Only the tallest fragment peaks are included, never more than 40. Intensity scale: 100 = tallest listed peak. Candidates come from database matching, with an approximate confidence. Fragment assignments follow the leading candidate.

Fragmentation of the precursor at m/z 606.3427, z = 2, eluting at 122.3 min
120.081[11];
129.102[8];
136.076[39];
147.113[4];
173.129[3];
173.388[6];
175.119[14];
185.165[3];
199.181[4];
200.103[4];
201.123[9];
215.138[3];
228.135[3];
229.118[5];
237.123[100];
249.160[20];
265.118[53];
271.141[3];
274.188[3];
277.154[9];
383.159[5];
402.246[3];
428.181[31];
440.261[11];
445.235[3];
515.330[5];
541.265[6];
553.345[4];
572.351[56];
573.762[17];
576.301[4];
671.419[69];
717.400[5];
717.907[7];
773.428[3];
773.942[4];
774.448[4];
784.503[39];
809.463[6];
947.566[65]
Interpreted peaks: 175.119 y1 | 274.188 y2 | 402.246 y3 | 515.330 y4 | 572.351 y5 | 671.419 y6 | 784.503 y7 | 947.566 y8 | 265.118 b2 | 428.181 b3 | 541.265 b4 | 237.123 a2 | 228.135 int QV | 249.160 int YI-CO | 277.154 int YI | 136.076 Imm-Y
Top hit: TYYIVGLQVR (0.99)
Share of listed intensity explained: 79%; Bond coverage: 8 of 9; Measured neutral mass: 1210.671 Da; Residues whose order the peaks leave open: T1-Y2

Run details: Conditions of this sample: organism: human gut microbiota; material: fecal microbes (stool). The digestion used trypsin. For these measurements the instrument was Orbitrap Fusion and fragmentation was done by HCD.